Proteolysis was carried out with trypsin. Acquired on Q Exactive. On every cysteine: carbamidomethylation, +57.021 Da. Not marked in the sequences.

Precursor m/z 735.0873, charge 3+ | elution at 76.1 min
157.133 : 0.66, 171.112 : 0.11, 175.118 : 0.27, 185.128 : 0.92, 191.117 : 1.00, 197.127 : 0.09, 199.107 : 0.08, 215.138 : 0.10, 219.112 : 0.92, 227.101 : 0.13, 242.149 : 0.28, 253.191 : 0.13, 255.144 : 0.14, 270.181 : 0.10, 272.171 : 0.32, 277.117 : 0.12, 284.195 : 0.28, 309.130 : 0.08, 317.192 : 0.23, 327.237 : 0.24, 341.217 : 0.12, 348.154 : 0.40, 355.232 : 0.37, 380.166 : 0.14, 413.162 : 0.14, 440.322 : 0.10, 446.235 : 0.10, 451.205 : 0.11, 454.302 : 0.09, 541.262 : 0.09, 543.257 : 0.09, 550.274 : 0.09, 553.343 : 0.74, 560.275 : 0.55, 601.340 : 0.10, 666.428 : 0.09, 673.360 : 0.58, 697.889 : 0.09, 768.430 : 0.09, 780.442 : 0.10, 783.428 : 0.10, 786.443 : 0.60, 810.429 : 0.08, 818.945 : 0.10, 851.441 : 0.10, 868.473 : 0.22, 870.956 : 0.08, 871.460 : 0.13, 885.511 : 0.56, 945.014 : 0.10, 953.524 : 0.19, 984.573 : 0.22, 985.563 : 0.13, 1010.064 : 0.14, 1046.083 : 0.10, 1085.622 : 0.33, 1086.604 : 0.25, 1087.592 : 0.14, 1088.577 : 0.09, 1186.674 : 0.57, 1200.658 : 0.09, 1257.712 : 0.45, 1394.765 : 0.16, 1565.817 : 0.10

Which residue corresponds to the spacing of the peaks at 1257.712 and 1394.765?
Difference 137.053, in line with histidine (H) (residue mass 137.059).

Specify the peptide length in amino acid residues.
It contains 22 residues.

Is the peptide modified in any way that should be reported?
No modifications to list.

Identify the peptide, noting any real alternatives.
IALGLVAGNHATTVVLLNEAAR, probability 99%

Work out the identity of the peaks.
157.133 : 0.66 [a2], 171.112 : 0.11 [internal-LG], 175.118 : 0.27 [y1], 185.128 : 0.92 [b2], 191.117 : 1.00 [unknown], 197.127 : 0.09 [unknown], 199.107 : 0.08 [unknown], 215.138 : 0.10 [unknown], 219.112 : 0.92 [unknown], 227.101 : 0.13 [unknown], 242.149 : 0.28 [internal-ALG], 253.191 : 0.13 [unknown], 255.144 : 0.14 [unknown], 270.181 : 0.10 [internal-GLV], 272.171 : 0.32 [unknown], 277.117 : 0.12 [unknown], 284.195 : 0.28 [internal-LGL], 309.130 : 0.08 [internal-GNH], 317.192 : 0.23 [y3], 327.237 : 0.24 [a4], 341.217 : 0.12 [internal-LLN], 348.154 : 0.40 [unknown], 355.232 : 0.37 [b4], 380.166 : 0.14 [internal-AGNH], 413.162 : 0.14 [unknown], 440.322 : 0.10 [unknown], 446.235 : 0.10 [y4], 451.205 : 0.11 [unknown], 454.302 : 0.09 [unknown], 541.262 : 0.09 [unknown], 543.257 : 0.09 [unknown], 550.274 : 0.09 [unknown], 553.343 : 0.74 [unknown], 560.275 : 0.55 [y5], 601.340 : 0.10 [b13-H2O++], 666.428 : 0.09 [unknown], 673.360 : 0.58 [y6], 697.889 : 0.09 [y13++], 768.430 : 0.09 [y7-H2O], 780.442 : 0.10 [unknown], 783.428 : 0.10 [y15++], 786.443 : 0.60 [y7], 810.429 : 0.08 [y16-NH3++], 818.945 : 0.10 [y16++], 851.441 : 0.10 [unknown], 868.473 : 0.22 [y17++], 870.956 : 0.08 [unknown], 871.460 : 0.13 [unknown], 885.511 : 0.56 [y8], 945.014 : 0.10 [y19-NH3++], 953.524 : 0.19 [y19++], 984.573 : 0.22 [y9], 985.563 : 0.13 [unknown], 1010.064 : 0.14 [y20++], 1046.083 : 0.10 [unknown], 1085.622 : 0.33 [y10], 1086.604 : 0.25 [unknown], 1087.592 : 0.14 [unknown], 1088.577 : 0.09 [unknown], 1186.674 : 0.57 [y11], 1200.658 : 0.09 [unknown], 1257.712 : 0.45 [y12], 1394.765 : 0.16 [y13], 1565.817 : 0.10 [y15]

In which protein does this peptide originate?
Uncharacterized protein (NITMOv2_4865, A0A0K2GJV2), residues 25 to 46.

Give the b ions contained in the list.
b2 and b4.

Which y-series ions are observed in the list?
y1, y3, y4, y5, y6, y7, y8, y9, y10, y11, y12, y13, y15, y16, y17, y19 and y20.